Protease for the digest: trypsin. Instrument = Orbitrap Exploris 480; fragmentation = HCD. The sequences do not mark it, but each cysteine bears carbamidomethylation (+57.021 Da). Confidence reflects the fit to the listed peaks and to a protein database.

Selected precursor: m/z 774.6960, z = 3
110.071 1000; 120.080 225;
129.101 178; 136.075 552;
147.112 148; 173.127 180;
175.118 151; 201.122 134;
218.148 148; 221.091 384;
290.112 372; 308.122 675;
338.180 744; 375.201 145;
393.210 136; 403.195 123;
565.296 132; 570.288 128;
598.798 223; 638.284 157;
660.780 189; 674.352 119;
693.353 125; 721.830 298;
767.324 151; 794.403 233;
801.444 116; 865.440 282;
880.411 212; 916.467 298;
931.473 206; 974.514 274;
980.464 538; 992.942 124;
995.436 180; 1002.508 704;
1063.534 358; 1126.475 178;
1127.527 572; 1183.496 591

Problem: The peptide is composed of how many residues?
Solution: 20 residues in total.

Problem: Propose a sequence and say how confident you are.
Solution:
#1 VYRPSAWAAHGMDIEGQDYR (almost certain, 99%)

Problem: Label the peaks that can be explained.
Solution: Imm-H = 110.071, Imm-Y = 136.075, y1 = 175.118, y2 = 338.180, b10²⁺ = 570.288, b11²⁺ = 598.798, y5 = 638.284, y11²⁺ = 660.780, b6 = 674.352, b13²⁺ = 721.830, y6 = 767.324, y7 = 880.411, b8 = 931.473, a9 = 974.514, b18²⁺ = 992.942, y8 = 995.436, b9 = 1002.508, y9 = 1126.475, y10 = 1183.496
Probable co-eluting peptide: YGSLFDATQTM[Oxidation]VAK, charge 2, m/z 774.37; its peaks: y1 = 147.112, y2 = 218.148, b2 = 221.091, b3 = 308.122, y5 = 565.296, y6 = 693.353, y7 = 794.403, y8 = 865.440, y9 = 980.464, y10 = 1127.527